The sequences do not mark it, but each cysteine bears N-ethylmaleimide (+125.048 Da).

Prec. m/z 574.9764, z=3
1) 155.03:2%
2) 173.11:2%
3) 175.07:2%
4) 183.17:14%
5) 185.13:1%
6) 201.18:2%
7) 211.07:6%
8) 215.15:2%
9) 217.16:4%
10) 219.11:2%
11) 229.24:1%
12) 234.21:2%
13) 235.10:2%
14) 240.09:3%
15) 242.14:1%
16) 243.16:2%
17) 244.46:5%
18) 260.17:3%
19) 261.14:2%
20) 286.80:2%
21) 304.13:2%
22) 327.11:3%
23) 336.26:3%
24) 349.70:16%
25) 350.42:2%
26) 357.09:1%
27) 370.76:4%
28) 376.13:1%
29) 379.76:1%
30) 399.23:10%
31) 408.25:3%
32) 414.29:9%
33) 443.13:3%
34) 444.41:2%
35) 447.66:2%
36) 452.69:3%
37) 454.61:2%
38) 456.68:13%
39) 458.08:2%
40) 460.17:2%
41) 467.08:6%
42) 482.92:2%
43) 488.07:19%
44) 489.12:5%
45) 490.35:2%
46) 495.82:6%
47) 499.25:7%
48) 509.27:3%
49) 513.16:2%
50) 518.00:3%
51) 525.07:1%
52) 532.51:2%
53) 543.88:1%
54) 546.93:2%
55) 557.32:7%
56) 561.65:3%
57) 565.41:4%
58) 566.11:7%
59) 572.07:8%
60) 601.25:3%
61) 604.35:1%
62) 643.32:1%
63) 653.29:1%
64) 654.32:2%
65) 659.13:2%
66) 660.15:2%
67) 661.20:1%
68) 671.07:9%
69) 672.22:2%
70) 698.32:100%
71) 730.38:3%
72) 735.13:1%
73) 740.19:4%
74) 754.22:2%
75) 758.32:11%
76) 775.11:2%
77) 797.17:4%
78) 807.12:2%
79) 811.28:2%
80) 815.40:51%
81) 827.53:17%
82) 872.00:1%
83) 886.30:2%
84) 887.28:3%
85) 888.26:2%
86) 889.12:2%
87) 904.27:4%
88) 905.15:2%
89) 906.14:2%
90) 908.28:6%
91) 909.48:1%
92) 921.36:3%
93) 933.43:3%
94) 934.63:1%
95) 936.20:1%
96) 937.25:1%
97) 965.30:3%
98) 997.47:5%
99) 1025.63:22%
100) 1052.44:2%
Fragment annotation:
mz,ion
698.32,y6
815.40,b8
1025.63,b10
488.07,y4
349.70,y6^2+
456.68,b9^2+
758.32,b7
399.23,b8-H2O^2+
671.07,b6
572.07,b5
908.28,y8
489.12,y4 13C
443.13,b4
561.65,b11^2+
601.25,y5
965.30,y9
240.09,b2-H2O
408.25,b8^2+
454.61,y8^2+
1052.44,y10
175.07,y1
811.28,y7
513.16,b10^2+
672.22,b6 13C
909.48,y8 13C
ID: RTNAEVSGPIPLPTDR, probability 99%
Chemical formula: C73H123N23O25
Calculated monoisotopic mass: 1721.9060 Da
Error: +0.8 ppm
Share of listed intensity explained: 57%
Bonds covered: 10 of 15
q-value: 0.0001
Neutral mass: 1721.907 Da
Order not shown by the fragments: R1-A4, P13-D15

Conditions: Cleavage enzyme: trypsin. Spectra were recorded on Orbitrap Fusion Lumos using HCD fragmentation. Fragment masses are of low resolution, good to about 0.5 m/z.